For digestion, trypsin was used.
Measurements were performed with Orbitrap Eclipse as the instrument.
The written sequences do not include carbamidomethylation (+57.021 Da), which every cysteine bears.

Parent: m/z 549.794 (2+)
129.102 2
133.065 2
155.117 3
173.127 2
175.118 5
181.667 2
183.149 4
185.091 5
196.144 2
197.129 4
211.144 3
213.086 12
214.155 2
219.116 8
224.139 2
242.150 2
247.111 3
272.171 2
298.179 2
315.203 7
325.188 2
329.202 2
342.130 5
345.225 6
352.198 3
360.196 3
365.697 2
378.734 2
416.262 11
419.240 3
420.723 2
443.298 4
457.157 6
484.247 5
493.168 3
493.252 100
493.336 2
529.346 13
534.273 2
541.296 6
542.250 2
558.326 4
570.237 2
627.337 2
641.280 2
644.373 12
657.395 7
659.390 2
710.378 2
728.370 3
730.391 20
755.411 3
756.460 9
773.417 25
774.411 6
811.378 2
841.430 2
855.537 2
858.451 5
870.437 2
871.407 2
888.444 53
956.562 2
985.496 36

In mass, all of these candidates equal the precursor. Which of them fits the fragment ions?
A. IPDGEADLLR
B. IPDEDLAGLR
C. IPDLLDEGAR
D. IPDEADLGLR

Option B: IPDEDLAGLR.

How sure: very strong
Peak annotations: y1 175.118; a2 183.149; int(PD-CO) 185.091; b2 211.144; int(PD) 213.086; int(LAG) 242.150; a3 298.179; int(PDE) 342.130; y3 345.225; y4 416.262; int(PDED) 457.157; y9-H2O(2+) 484.247; y9(2+) 493.252; y5 529.346; a5 542.250; b5 570.237; int(PDEDLA) 641.280; y6 644.373; y7-H2O 755.411; y7 773.417; b8 811.378; y8-H2O 870.437; y8 888.444; y9 985.496
Looks chimeric with: M[Oxidation]VLTTETVVVDKPAK (3+, m/z 549.64): b2 247.111; y3 315.203; b3 360.196; y4 443.298; y5 558.326; y6 657.395; y7 756.460